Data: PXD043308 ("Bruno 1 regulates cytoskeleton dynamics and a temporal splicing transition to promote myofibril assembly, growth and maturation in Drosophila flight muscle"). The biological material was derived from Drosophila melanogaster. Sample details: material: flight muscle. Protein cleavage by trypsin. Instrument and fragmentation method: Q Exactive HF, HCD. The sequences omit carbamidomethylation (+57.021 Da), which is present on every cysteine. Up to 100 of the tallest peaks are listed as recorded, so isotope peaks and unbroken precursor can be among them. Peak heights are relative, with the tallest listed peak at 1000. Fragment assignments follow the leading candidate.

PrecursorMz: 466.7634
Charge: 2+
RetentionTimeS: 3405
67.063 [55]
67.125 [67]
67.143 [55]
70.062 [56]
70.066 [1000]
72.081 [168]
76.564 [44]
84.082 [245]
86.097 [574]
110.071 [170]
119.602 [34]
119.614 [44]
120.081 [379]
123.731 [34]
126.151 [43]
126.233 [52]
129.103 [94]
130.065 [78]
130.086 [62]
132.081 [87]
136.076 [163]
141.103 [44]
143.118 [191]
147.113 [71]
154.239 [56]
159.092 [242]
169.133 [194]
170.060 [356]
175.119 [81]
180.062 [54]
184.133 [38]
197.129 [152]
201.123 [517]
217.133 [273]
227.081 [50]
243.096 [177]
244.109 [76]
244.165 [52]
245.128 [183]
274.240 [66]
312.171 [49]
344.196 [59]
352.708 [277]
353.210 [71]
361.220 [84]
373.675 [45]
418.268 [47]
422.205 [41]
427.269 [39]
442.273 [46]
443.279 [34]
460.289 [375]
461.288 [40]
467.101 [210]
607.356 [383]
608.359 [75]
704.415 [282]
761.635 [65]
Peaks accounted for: 70.066 is Imm-P | 72.081 is Imm-V | 86.097 is Imm-L/I | 120.081 is Imm-F | 175.119 is y1 | 201.123 is a2 | 245.128 is y2-17 | 344.196 is y3-17 | 352.708 is y6(2+) | 353.210 is y6(2+)+i | 361.220 is y3 | 442.273 is y4-18 | 460.289 is y4 | 461.288 is y4+i | 607.356 is y5 | 608.359 is y5+i | 704.415 is y6
Hits: {"DLPFVVSR": "98%"}
Elemental formula: C43H69N11O12
Theoretical neutral mass: 931.5127 Da
Precursor mass error: -0.5 ppm
Bonds covered: 5 of 7
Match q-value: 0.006
Order not shown by the fragments: D1-L2, V6-S7